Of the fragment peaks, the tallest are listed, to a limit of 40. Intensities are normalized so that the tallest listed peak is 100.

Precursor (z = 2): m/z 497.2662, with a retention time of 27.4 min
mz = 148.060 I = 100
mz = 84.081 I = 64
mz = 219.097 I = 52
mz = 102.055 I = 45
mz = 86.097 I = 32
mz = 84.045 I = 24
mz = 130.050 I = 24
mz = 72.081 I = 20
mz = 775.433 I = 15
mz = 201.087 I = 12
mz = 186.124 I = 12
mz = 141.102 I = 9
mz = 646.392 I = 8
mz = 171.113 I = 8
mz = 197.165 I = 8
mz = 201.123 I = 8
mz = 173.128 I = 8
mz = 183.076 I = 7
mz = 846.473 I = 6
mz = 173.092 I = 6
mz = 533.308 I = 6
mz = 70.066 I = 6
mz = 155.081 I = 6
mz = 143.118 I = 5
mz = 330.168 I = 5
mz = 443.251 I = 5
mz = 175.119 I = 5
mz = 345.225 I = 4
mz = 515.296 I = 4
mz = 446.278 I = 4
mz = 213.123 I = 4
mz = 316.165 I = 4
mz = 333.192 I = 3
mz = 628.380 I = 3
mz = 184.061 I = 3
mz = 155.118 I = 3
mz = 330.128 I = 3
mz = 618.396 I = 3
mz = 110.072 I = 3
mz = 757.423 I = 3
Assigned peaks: y1+ +E = 148.060, y2+ +A = 219.097, b1+ +(cam)-K = 186.124, b2+ +F = 333.192, b3+ +I = 446.278, b4+ +S = 533.308, b5+ +I = 646.392, b6+ +E = 775.433, b7+ +A = 846.473, y1-H2O+ = 130.050, y2-H2O+ = 201.087, y3-H2O+ = 330.128, b2-NH3+ = 316.165, b4-H2O+ = 515.296, b5-H2O+ = 628.380, b6-H2O+ = 757.423, a5+ = 618.396, int(IS-CO) = 173.128, int(IS) = 201.123, int(SIE) = 330.168, int(ISIE) = 443.251, imm E-H2O = 84.045, imm K-NH3 = 84.081, imm L/I = 86.097, imm E = 102.055
Candidate: (cam)-KFISIEAE - uncertain / K(cam)FISIEAE - uncertain

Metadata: The sample: method: data-dependent acquisition. Enzyme used for proteolysis: trypsin. Fragmentation was done with HCD.